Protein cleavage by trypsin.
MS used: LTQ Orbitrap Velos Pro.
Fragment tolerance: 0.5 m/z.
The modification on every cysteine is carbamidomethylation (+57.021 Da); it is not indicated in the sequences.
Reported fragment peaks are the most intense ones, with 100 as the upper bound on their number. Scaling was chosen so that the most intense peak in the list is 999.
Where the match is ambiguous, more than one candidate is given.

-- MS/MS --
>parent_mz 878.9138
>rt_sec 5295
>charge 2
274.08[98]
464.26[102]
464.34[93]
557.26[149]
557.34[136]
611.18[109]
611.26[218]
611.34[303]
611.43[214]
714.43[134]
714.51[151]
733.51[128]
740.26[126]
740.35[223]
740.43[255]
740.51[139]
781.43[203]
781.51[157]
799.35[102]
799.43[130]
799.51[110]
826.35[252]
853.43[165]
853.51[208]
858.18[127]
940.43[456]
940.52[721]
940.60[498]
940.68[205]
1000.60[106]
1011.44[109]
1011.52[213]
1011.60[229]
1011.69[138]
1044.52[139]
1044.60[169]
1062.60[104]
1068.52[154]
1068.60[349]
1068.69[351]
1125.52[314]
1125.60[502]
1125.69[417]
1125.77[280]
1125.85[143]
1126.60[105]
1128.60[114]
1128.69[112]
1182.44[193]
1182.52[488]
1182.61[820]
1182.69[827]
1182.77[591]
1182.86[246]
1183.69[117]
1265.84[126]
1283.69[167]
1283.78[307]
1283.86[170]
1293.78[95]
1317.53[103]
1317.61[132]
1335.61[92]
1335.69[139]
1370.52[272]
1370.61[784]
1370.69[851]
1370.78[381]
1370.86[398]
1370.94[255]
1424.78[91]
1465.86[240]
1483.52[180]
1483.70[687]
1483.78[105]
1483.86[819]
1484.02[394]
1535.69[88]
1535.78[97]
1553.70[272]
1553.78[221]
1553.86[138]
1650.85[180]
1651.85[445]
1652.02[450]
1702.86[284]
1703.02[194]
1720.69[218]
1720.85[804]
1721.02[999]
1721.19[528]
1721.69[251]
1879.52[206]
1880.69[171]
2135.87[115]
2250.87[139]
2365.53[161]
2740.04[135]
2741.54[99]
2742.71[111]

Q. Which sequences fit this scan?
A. SWISTGGGASLEFMEGK - almost certain

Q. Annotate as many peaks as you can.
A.
m/z 274.08: b2
m/z 464.26: y4
m/z 557.26: b5-H2O
m/z 611.34: y5
m/z 740.43: y6
m/z 799.43: b9-H2O
m/z 853.51: y7
m/z 940.52: y8
m/z 1011.60: y9
m/z 1068.69: y10
m/z 1125.60: y11
m/z 1128.60: b12-H2O
m/z 1182.69: y12
m/z 1283.78: y13
m/z 1293.78: b13
m/z 1370.69: y14
m/z 1424.78: b14
m/z 1465.86: y15-H2O
m/z 1483.86: y15
m/z 1535.78: b15-H2O
m/z 1553.70: b15